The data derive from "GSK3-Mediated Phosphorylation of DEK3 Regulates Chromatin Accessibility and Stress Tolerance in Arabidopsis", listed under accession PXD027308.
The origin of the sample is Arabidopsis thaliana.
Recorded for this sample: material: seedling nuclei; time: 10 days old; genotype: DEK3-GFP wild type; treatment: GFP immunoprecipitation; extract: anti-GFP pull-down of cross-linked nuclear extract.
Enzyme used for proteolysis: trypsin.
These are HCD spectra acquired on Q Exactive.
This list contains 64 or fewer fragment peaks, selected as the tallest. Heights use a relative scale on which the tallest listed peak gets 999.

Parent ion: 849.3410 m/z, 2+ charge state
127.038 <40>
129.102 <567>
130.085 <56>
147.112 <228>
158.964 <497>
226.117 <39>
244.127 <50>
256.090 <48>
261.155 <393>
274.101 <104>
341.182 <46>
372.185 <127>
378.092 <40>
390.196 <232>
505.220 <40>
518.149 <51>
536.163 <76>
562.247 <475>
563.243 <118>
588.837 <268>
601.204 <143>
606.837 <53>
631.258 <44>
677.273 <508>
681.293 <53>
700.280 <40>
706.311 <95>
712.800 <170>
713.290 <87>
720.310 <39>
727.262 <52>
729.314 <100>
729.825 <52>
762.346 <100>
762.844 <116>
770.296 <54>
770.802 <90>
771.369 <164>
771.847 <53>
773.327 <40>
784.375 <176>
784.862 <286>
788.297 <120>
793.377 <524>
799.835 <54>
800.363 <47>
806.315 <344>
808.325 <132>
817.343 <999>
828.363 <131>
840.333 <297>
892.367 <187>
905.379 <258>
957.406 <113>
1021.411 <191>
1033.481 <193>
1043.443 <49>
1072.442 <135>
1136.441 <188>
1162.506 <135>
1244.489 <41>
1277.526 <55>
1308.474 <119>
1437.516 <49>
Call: GTDM[+15.9949]DEKVEN[+0.9840]GDENK
Probability correct: 99%
Modifications: oxidation on M4 and deamidation on N10 | Mass error: -3.5 ppm | Backbone bonds with an ion: 13 of 14 | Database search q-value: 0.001 | Neutral mass: 1696.667 Da | Residues the ladder does not order: G1-T2
Identified fragments: 817.343 is precursor-CH4SO++ | 129.102 is y1-H2O+ | 677.273 is y6+ | 562.247 is y5+ | 261.155 is y2+ | 806.315 is y7+ | 840.333 is precursor-H2O++ | 905.379 is y8+ | 390.196 is y3+ | 147.112 is y1+ | 1033.481 is y9+ | 1021.411 is b9+ | 1136.441 is b10+ | 892.367 is b8+ | 712.800 is y12++ | 601.204 is b6-CH4SO+ | 1072.442 is b10-CH4SO+ | 1162.506 is y10+ | 828.363 is b8-CH4SO+ | 372.185 is y3-H2O+ | 788.297 is y7-H2O+ | 1308.474 is b12+ | 957.406 is b9-CH4SO+ | 274.101 is b3+ | 770.802 is y13++ iso1 | 536.163 is b5+ | 130.085 is y1-NH3+ | 1277.526 is y11+ | 770.296 is y13++ | 518.149 is b5-H2O+ | 244.127 is y2-NH3+ | 1437.516 is b13+ | 256.090 is b3-H2O+ | 1244.489 is b12-CH4SO+ | 378.092 is int DM[+15.9949]D | 505.220 is y4+